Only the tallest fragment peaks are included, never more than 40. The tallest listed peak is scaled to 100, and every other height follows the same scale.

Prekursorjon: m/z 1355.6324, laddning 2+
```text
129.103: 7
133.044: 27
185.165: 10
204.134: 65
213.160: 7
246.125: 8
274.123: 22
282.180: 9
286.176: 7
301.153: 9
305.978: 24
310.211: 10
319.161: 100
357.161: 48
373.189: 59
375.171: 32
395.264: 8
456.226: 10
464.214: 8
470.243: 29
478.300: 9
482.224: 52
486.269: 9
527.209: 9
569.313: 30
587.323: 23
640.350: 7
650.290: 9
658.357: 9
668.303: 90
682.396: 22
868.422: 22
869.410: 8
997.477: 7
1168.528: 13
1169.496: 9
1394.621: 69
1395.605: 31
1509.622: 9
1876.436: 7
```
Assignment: LVC(cam)LTLATDDVDPEGNESIWYN(deam)GK, probability 99%
PTMs: carbamidomethylation on C3 and deamidation on N22
Intensity explained: 79%
Protein: Dimethylglycine dehydrogenase, mitochondrial (DMGDH, Q9UI17)
Position in protein: 772-795
Residues whose order the peaks leave open: L1-V2, L6-D12, P13-E14, G15-E17, S18-I19, G23-K24
Peak annotations: 319.161 y3 | 668.303 y5 | 1394.621 y12 | 204.134 y2 | 373.189 b3 | 482.224 y4 | 357.161 int(C(cam)LT-H2O) | 375.171 int(C(cam)LT) | 569.313 b5-H2O | 133.044 imm C(cam) | 587.323 b5 | 682.396 b6-H2O | 274.123 int(C(cam)L) | 868.422 y7 | 1168.528 y10 | 185.165 a2 | 527.209 int(PEGNE) | 301.153 y3-H2O | 486.269 b4 | 464.214 y4-H2O | 246.125 int(C(cam)L-CO) | 286.176 int(TLA) | 129.103 y1-H2O | 213.160 b2

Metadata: Sample origin: Homo sapiens. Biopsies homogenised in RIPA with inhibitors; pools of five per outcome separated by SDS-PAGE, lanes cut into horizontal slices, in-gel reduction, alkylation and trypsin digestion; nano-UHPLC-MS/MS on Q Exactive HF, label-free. Conditions of this sample: run type: fraction series; material: kidney cortex biopsy, pooled; fraction: gel slice 08. The proteins underwent trypsin digestion. The spectra were recorded on Q Exactive HF.